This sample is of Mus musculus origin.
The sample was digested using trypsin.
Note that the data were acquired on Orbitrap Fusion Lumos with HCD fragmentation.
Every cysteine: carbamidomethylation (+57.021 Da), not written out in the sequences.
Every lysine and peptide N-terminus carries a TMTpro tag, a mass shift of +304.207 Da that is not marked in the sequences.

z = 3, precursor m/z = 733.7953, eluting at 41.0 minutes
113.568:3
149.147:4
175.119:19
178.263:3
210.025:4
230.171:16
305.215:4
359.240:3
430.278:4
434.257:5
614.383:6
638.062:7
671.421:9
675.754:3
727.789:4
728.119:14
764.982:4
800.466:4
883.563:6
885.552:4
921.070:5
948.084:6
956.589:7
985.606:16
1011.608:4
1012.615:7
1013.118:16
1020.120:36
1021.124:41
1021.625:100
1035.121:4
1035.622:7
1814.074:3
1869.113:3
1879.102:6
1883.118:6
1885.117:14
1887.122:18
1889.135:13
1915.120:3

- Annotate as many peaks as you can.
  175.119 y1 | 359.240 y3 | 430.278 y4 | 671.421 y6 | 800.466 y7 | 883.563 y10^2 | 434.257 b1 | 764.982 b5^2 | 885.552 b7^2 | 921.070 b8^2 | 956.589 b9^2 | 948.084 b9-NH3^2 | 727.789 precursor-H2O^3 | 728.119 precursor-NH3^3 | 305.215 whole tag

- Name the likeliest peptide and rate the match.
  EKTKEQLAALR
Reliability: 99%

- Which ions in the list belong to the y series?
  y1, y3, y4, y6, y7 and y10.

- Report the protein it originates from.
  ATPase inhibitor, mitochondrial (Atp5if1, O35143), residues 61 to 71.

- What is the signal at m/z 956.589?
  m/z 956.589 is labelled b9^2, which refers to the first 9 residues (EKTKEQLAA), charge 2+.

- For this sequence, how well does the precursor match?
  The calculated m/z equals 733.7929; accordingly, the error equals +3.3 ppm.